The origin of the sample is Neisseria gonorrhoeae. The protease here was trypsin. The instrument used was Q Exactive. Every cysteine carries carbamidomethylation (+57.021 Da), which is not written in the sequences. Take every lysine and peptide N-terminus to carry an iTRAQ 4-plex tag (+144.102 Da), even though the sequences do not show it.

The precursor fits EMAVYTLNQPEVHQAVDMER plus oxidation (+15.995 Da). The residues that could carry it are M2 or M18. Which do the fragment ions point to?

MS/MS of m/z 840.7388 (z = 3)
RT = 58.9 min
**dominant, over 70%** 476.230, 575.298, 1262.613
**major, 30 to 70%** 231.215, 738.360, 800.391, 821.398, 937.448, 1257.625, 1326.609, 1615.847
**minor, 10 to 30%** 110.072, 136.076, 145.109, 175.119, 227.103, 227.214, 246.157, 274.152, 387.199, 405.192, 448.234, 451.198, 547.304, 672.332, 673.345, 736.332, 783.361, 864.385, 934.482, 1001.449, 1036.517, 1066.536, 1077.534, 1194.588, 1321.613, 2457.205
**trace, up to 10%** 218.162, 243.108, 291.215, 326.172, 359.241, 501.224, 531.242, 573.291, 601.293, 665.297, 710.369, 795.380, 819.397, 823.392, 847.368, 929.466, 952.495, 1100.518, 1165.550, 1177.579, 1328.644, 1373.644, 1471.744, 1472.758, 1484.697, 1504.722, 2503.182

The modification lies on M18, hence EMAVYTLNQPEVHQAVDM[Oxidation]ER. What is seen for b3+ at 476.230, b4+ at 575.298 and b5+ at 738.360 fits M18 and does not fit M2.

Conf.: high
Assignments:
- immonium H, 110.072
- immonium Y, 136.076
- whole tag, 145.109
- y1+, 175.119
- int. PE, 227.103
- int. NQ, 243.108
- a1+, 246.157
- b1+, 274.152
- int. PEV, 326.172
- y3-CH4SO+, 387.199
- b2+, 405.192
- a3+, 448.234
- y3+, 451.198
- b3+, 476.230
- y8++, 501.224
- a4+, 547.304
- b4+, 575.298
- y5-CH4SO+, 601.293
- y5+, 665.297
- y6-CH4SO+, 672.332
- a5+, 710.369
- y6+, 736.332
- b5+, 738.360
- y7-CH4SO+, 800.391
- b6-H2O+, 821.398
- y7-NH3+, 847.368
- y7+, 864.385
- b7-H2O+, 934.482
- y8-CH4SO+, 937.448
- b7+, 952.495
- y8+, 1001.449
- y9-CH4SO+, 1036.517
- b8+, 1066.536
- y9+, 1100.518
- b9-NH3+, 1177.579
- b9+, 1194.588
- y11-CH4SO+, 1262.613
- y11+, 1326.609
- y13-CH4SO+, 1504.722